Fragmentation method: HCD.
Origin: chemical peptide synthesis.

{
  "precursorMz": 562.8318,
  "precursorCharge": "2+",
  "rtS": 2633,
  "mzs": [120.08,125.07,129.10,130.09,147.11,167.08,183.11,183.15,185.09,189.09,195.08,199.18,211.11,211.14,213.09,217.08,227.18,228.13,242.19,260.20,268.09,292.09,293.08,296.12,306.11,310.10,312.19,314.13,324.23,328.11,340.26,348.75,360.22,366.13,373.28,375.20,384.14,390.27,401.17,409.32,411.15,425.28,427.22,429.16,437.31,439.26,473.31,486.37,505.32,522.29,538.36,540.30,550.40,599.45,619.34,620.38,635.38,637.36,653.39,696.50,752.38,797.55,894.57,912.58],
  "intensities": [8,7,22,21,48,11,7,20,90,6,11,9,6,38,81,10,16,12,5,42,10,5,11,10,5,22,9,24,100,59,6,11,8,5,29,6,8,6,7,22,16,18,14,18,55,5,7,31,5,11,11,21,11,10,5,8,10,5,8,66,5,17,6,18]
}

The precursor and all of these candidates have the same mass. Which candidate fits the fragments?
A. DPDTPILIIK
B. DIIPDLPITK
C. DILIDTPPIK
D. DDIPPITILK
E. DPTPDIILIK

Candidate A, DPDTPILIIK.

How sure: 99%
Assigned peaks: 129.10: y1-H2O, 130.09: y1-NH3, 147.11: y1, 183.15: int PI-CO, 185.09: a2, 189.09: int DT-CO, 195.08: b2-H2O, 199.18: int IL-CO, 211.14: int PI, 213.09: b2, 217.08: int DT, 227.18: int IL, 242.19: y2-H2O, 260.20: y2, 296.12: int PDT-H2O, 310.10: b3-H2O, 312.19: int TPI, 314.13: int PDT, 324.23: int PIL, 328.11: b3, 340.26: int ILI, 348.75: y6++, 373.28: y3, 390.27: y7-H2O++, 401.17: a4, 411.15: b4-H2O, 425.28: int TPIL, 427.22: int DTPI, 429.16: b4, 437.31: int PILI, 486.37: y4, 505.32: y9++, 550.40: int PILII, 599.45: y5, 637.36: int PDTPIL, 696.50: y6, 752.38: b7, 797.55: y7, 894.57: y8-H2O, 912.58: y8